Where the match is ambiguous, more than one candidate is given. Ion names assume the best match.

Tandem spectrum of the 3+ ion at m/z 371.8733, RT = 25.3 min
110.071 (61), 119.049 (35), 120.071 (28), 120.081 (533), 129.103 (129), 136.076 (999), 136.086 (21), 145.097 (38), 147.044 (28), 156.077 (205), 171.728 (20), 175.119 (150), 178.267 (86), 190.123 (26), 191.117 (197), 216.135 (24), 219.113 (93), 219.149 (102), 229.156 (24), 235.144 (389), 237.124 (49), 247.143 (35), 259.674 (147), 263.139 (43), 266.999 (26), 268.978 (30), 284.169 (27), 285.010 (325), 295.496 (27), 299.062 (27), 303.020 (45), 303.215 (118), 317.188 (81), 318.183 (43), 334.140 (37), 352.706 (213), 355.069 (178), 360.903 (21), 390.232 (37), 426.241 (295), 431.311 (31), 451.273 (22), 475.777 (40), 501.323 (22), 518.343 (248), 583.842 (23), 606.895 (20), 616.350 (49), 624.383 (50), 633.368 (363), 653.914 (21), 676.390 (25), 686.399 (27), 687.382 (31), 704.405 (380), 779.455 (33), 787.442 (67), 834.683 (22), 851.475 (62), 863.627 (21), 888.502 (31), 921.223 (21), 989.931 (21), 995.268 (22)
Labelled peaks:
- 175.12: y1 +R
- 303.22: y2 +K
- 431.31: y3 +K
- 518.34: y4 +S
- 259.67: y4++
- 633.37: y5 +D
- 317.19: y5++
- 704.41: y6 +A
- 352.71: y6++
- 851.48: y7 +F
- 426.24: y7++
- 475.78: y8++ +V
- 263.14: b2 +YV
- 686.40: y6-H2O
- 687.38: y6-NH3
- 235.14: a2
- 191.12: int(FA-CO)
- 216.14: int(SK)
- 219.11: int(FA)
- 219.15: int(VF-CO)
- 247.14: int(VF)
- 318.18: int(VFA)
- 334.14: int(FAD)
- 120.08: immonium F
- 136.08: immonium Y
Best match: YVFADSKKR (confident)
PTMs: none; Molecular formula: C51H80N14O14; Precursor mass error: +0.2 ppm; Bonds covered: 8 of 8; Protein's organism: Homo sapiens; Observed mass: 1112.598 Da

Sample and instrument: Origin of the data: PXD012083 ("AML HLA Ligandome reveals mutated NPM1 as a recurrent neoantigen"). The sample was obtained from Homo sapiens. The sample: clinical group: acute myeloid leukemia; extract: HLA-bound peptides (immunoprecipitation). The analysis was done without digesting the sample with a protease. Ions fragmented via HCD.